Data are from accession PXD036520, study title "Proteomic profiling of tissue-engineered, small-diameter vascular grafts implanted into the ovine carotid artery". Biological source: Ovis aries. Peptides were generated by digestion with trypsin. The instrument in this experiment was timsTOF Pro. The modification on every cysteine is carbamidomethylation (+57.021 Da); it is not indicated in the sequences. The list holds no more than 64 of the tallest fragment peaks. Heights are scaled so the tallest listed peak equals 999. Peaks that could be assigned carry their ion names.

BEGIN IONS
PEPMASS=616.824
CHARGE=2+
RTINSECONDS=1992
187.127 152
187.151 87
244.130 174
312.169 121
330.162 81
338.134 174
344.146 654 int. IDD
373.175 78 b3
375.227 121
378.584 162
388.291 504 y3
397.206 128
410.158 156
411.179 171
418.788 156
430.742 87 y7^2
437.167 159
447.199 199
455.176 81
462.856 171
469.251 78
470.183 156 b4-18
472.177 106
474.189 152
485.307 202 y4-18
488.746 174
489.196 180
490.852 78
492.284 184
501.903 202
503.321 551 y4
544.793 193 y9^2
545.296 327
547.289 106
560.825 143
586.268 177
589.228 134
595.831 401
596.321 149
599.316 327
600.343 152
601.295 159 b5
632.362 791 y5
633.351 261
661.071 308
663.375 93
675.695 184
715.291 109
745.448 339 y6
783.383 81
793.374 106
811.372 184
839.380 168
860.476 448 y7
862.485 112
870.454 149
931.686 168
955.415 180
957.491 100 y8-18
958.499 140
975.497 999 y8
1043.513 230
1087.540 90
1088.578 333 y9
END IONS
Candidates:
1. (carb)-TIDDLEDKLK, probability 85%
Mods: carbamylation on the N-terminus
Theoretical neutral mass: 1231.6296 Da
Intensity explained: 41%
Bond coverage: 7 of 9
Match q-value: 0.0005
Precursor neutral mass: 1231.633 Da
Residues the ladder does not order: K8-K10